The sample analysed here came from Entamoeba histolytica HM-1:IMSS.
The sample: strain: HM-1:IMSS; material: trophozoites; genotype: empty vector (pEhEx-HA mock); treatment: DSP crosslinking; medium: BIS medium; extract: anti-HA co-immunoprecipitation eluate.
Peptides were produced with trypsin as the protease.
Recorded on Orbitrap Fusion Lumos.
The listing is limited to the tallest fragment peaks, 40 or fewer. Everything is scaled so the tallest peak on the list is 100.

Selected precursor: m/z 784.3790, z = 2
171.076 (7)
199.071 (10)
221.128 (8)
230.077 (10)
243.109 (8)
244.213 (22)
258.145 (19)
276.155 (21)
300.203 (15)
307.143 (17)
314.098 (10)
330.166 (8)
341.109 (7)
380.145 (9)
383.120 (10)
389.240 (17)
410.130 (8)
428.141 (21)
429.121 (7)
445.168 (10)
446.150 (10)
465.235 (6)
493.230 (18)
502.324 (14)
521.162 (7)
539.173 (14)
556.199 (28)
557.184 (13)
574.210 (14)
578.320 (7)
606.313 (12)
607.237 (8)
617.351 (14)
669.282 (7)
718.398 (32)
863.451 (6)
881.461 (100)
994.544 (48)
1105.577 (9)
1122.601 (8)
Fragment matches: y2 276.155, y3 389.240, y4 502.324, y5 617.351, y6 718.398, y7 881.461, y8 994.544, y9 1122.601, b4 446.150, b5 574.210, y2-18 258.145, y7-18 863.451, y9-17 1105.577, b2-18 199.071, b3-18 314.098, b4-18 428.141, b4-17 429.121, b5-18 556.199, b5-17 557.184, b6-18 669.282, internal DN 230.077, internal NQ 243.109, internal TDL 330.166, internal YTD 380.145, internal SDNQ 445.168, internal IYTD 493.230
Peptide call: ESDNQIYTDLIEK
Confidence: high, 99%
Precursor mass error: +1.3 ppm | Share of listed intensity explained: 76% | From protein: Uncharacterized protein (EHI_035410, C4LXX2)